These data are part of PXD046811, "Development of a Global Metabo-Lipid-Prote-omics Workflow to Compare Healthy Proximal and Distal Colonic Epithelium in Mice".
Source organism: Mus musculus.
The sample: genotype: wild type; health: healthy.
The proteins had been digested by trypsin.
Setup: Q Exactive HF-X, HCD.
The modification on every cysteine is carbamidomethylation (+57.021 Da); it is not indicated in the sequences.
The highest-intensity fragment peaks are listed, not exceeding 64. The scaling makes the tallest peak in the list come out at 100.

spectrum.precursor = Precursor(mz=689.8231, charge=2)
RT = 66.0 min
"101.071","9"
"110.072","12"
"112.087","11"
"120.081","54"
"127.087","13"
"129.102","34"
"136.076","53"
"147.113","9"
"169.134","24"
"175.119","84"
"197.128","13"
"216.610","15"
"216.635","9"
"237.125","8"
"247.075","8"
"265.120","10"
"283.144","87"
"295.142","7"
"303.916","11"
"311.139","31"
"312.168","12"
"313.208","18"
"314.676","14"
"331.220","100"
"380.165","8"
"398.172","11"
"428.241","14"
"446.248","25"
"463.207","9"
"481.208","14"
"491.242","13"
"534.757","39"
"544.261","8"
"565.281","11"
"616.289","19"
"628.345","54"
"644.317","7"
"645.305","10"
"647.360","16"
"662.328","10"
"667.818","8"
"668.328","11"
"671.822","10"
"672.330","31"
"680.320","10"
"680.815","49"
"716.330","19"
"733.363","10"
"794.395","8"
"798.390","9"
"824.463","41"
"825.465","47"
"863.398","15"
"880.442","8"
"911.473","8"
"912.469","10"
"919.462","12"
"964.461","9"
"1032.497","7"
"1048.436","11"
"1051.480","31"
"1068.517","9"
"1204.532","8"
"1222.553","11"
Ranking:
- FYSTFATDDRR (99%)
Molecular formula: C61H87N17O20
Precursor error: +0.2 ppm
Protein match: Enoyl-CoA hydratase, mitochondrial (Echs1, Q8BH95)
Position in protein: 263-273
Observed mass: 1377.632 Da
Residues the ladder does not order: T7-D8
Marked peaks: [(112.087, "imm(R-17)"), (120.081, "imm(F)"), (136.076, "imm(Y)"), (175.119, "y1"), (283.144, "a2"), (311.139, "b2"), (313.208, "y2-18"), (331.220, "y2"), (380.165, "b3-18"), (398.172, "b3"), (428.241, "y3-18"), (446.248, "y3"), (481.208, "b4-18"), (491.242, "y8^2+"), (534.757, "y9^2+"), (616.289, "y10^2+"), (644.317, "y5-18"), (645.305, "y5-17"), (662.328, "y5"), (680.815, "precursor-18^2+"), (716.330, "y6-17"), (733.363, "y6"), (863.398, "y7-17"), (880.442, "y7"), (964.461, "y8-17"), (1048.436, "b9"), (1051.480, "y9-17"), (1068.517, "y9"), (1204.532, "b10")]